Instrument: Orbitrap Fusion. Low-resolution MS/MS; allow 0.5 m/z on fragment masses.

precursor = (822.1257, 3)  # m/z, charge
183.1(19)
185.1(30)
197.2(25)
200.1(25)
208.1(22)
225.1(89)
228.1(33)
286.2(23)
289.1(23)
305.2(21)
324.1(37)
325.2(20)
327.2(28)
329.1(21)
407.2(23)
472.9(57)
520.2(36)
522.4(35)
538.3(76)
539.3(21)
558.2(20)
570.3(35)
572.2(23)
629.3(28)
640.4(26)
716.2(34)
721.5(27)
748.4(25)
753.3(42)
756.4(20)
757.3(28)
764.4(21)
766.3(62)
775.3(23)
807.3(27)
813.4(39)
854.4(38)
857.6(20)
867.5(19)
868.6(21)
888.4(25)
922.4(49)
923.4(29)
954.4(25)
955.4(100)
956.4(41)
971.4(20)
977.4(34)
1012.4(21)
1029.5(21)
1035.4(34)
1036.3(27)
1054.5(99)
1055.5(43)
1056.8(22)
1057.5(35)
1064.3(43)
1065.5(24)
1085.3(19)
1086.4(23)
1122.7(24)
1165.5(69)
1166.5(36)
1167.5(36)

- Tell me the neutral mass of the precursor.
  Evaluating 3 × (m/z − 1.00728) gives 2463.355 Da.

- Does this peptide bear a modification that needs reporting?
  Yes, this peptide carries a heavy SILAC label on K5 and a heavy SILAC label on R22.

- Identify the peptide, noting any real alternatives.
  QVVPK[Label:13C(6)15N(2)]PINPTSQIVTTSQPQQR[Label:13C(6)15N(4)] (very strong)

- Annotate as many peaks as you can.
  {"y8": 955.4, "y9": 1054.5, "y4": 538.3, "y9 13C": 1055.5, "y6": 753.3, "y8 13C": 956.4, "y7": 854.4, "y4-H2O": 520.2, "y10": 1167.5, "b2": 228.1, "y1": 185.1, "b3": 327.2, "b12-H2O(2+) or b6-NH3": 640.4, "a2": 200.1, "b4-NH3": 407.2, "y4 13C": 539.3, "b6(2+)": 329.1, "b8-NH3": 867.5}